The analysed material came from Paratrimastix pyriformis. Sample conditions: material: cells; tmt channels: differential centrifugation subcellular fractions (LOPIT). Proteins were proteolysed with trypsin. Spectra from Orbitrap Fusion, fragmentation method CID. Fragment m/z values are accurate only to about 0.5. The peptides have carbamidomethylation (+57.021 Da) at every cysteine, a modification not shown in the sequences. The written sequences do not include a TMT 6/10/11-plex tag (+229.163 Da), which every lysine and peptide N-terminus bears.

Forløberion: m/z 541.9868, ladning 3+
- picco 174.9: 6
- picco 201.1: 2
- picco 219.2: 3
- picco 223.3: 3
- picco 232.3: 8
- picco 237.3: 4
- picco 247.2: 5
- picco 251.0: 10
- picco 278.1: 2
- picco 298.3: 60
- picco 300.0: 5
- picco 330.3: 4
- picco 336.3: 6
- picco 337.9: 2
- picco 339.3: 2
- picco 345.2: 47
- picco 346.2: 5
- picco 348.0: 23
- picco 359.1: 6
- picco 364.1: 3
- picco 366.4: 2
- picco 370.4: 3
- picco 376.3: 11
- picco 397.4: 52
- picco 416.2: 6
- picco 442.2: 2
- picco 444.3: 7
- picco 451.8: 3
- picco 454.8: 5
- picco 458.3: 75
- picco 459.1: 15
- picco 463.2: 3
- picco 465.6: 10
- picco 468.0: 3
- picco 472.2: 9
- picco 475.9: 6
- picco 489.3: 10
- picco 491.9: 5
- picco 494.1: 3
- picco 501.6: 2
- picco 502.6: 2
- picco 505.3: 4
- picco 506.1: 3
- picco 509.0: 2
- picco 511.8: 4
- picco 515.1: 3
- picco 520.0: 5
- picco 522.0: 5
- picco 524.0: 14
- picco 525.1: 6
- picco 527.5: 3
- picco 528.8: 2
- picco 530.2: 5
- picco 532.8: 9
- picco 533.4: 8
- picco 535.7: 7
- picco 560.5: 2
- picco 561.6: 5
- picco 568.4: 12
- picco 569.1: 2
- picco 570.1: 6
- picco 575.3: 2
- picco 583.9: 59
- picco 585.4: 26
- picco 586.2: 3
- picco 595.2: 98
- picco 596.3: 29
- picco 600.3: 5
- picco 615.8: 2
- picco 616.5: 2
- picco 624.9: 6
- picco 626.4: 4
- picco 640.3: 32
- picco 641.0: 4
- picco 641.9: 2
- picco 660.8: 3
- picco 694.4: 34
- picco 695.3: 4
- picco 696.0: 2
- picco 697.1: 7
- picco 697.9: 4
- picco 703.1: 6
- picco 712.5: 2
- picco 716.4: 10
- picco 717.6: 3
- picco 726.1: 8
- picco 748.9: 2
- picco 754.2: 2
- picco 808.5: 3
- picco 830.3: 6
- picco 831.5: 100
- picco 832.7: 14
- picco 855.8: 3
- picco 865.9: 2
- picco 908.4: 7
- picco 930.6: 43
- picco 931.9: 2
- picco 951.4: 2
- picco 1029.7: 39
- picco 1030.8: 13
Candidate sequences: {"EILMDVVHILGR": 0.99}
Mods: only the fixed ones; Formula: C70[13C]4H127N18[15N]O19S; Matched intensity: 71%; Cleavages seen: 8 of 11; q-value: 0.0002; From protein: Phospholipase D Z (PAPYR_10215, A0ABQ8UC61); Organism: Paratrimastix pyriformis; Precursor neutral mass: 1622.939 Da
What each peak is:
m/z 232.3: y2 or y6³⁺
m/z 298.3: y5²⁺
m/z 345.2: y3
m/z 348.0: y6²⁺
m/z 397.4: y7²⁺
m/z 444.3: a2
m/z 454.8: y8²⁺
m/z 458.3: y4
m/z 459.1: y4 iso1
m/z 465.6: b6²⁺
m/z 472.2: b2
m/z 583.9: b8²⁺
m/z 585.4: b3
m/z 595.2: y5
m/z 596.3: y5 iso1
m/z 640.3: b9²⁺
m/z 694.4: y6
m/z 695.3: y6 iso1
m/z 716.4: b4
m/z 717.6: b4 iso1
m/z 831.5: b5
m/z 832.7: b5 iso1
m/z 930.6: b6
m/z 1029.7: b7
m/z 1030.8: b7 iso1